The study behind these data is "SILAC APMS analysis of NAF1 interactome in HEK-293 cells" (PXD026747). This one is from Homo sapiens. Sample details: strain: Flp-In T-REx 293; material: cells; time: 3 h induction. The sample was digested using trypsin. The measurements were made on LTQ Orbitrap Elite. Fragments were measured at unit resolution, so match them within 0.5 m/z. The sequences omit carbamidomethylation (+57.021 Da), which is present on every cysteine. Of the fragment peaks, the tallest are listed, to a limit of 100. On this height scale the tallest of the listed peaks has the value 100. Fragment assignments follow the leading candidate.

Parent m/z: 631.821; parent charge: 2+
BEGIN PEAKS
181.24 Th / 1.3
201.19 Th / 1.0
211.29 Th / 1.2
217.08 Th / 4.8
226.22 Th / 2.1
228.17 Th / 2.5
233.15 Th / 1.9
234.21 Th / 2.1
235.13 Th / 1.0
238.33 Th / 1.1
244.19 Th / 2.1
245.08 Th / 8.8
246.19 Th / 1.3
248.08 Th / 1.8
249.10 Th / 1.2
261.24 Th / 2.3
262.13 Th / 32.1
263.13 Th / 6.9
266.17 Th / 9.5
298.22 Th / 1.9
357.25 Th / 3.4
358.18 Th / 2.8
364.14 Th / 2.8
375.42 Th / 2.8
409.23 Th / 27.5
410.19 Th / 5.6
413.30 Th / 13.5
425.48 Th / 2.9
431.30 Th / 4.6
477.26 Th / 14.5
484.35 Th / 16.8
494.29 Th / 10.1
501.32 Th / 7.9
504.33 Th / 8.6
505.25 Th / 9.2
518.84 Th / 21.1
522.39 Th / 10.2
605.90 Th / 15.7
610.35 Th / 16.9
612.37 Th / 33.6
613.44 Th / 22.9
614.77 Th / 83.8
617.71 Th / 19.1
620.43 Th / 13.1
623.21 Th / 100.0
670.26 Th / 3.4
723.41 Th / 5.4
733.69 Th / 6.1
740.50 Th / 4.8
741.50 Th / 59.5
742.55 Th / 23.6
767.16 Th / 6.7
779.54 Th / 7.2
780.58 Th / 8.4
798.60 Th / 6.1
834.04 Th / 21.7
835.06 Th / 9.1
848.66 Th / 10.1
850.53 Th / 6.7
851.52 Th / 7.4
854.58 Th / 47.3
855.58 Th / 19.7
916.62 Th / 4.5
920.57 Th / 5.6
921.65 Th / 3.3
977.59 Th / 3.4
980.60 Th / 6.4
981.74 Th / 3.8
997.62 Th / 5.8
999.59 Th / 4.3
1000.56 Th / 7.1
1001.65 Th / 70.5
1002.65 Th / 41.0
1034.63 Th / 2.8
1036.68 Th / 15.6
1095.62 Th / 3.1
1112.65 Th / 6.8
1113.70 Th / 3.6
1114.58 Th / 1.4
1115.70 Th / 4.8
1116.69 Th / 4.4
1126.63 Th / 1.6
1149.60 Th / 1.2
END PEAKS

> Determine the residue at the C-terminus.
Lysine, symbol K.

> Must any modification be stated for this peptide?
Yes, the peptide is modified: a SILAC label on K10.

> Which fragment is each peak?
266.17 is y2 +DK(+4), 413.30 is y3 +F, 484.35 is y4 +A, 612.37 is y5 +Q, 741.50 is y6 +E, 854.58 is y7 +L, 1001.65 is y8 +F, 501.32 is y8²⁺, 1115.70 is y9 +N, 262.13 is b2 +FN, 409.23 is b3 +F, 522.39 is b4 +L, 779.54 is b6 +EQ, 850.53 is b7 +A, 997.62 is b8 +F, 1112.65 is b9 +D, 723.41 is y6-H2O, 244.19 is b2-H2O, 245.08 is b2-NH3, 504.33 is b4-H2O, 505.25 is b4-NH3, 980.60 is b8-NH3, 1095.62 is b9-NH3, 234.21 is a2, 494.29 is a4, 623.21 is p-H2O²⁺, 410.19 is b3 13C, 742.55 is y6 13C, 855.58 is y7 13C, 981.74 is b8-NH3 13C, 1002.65 is y8 13C, 1113.70 is b9 13C

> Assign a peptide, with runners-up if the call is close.
#1 FNFLEQAFDK(+4)	99%